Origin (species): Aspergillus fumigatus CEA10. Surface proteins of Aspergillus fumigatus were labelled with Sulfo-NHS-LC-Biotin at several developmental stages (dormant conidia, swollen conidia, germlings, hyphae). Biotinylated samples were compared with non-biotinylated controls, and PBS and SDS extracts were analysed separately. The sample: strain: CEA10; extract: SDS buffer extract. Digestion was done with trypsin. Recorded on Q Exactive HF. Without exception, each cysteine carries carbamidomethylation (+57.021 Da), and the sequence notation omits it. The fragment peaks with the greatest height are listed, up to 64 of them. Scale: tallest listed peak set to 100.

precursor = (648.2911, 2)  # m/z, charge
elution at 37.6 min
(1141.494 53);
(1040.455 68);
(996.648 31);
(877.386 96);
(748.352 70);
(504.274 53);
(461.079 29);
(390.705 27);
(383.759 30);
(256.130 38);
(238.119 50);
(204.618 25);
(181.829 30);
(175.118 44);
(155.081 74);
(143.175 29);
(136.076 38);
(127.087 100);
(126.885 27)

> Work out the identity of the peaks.
y1 +R = 175.118, y4 +ESI = 504.274, y6 +ED = 748.352, y7 +E = 877.386, y8 +Y = 1040.455, y9 +T = 1141.494, b2 +GP = 155.081, b3 +T = 256.130, b3-H2O = 238.119, a2 = 127.087, immonium Y = 136.076

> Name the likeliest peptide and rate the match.
GPTYEEDESIR, 99%

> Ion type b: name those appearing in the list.
b2 and b3.

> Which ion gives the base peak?
m/z 127.087 represents a2, namely the first 2 residues (GP), charge 1+, minus CO.

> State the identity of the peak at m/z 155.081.
Assignment for m/z 155.081: b2, i.e. the first 2 residues (GP), charge 1+.

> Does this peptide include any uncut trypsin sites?
No site was missed.